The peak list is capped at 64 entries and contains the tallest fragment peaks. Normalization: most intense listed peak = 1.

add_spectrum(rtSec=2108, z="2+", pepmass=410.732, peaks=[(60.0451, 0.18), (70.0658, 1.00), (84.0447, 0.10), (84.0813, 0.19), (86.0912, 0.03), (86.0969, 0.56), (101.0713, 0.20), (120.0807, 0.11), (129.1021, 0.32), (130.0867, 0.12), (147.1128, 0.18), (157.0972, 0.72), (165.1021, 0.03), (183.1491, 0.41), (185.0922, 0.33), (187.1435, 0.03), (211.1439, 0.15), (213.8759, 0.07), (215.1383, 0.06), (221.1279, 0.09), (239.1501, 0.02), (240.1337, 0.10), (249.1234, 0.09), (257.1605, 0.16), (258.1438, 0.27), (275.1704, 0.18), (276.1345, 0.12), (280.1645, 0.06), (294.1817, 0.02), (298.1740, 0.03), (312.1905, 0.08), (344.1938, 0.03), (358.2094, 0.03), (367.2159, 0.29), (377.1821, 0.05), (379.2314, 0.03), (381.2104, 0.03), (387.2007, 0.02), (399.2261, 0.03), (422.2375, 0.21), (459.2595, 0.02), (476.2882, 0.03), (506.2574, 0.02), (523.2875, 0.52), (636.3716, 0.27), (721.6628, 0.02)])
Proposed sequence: SPITFQK [0.99]
PTMs: none | Elemental formula: C38H61N9O11 | Theoretical neutral mass: 819.4491 Da | Matched intensity: 95% | Cleavages seen: 6 of 6 | Residues the ladder does not order: none
Assigned peaks:
70.0658	Imm-P
157.0972	a2
86.0969	Imm-L/I
523.2875	y4
183.1491	PI-28 internal
185.0922	b2
129.1021	y1-18
367.2159	y6^2
258.1438	y2-17
636.3716	y5
422.2375	y3
101.0713	Imm-Q
84.0813	Imm-K-17
275.1704	y2
60.0451	a1
147.1128	y1
257.1605	y2-18
211.1439	PI internal
130.0867	y1-17
276.1345	FQ internal
120.0807	Imm-F
84.0447	Imm-Q-17
221.1279	TF-28 internal
249.1234	TF internal
312.1905	PIT internal
215.1383	IT internal
280.1645	b3-18
377.1821	TFQ internal
358.2094	y6-18^2
187.1435	IT-28 internal
298.1740	b3
381.2104	b4-18
399.2261	b4
294.1817	PIT-18 internal
506.2574	y4-17
459.2595	PITF internal

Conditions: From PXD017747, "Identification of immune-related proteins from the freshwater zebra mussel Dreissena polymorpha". Sampled organism(s): Dreissena polymorpha. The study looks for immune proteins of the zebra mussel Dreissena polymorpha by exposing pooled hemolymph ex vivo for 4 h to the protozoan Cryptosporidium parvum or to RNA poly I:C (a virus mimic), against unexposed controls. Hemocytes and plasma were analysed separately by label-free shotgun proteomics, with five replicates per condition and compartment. The digest was prepared with trypsin. The peptides were measured on Q Exactive HF.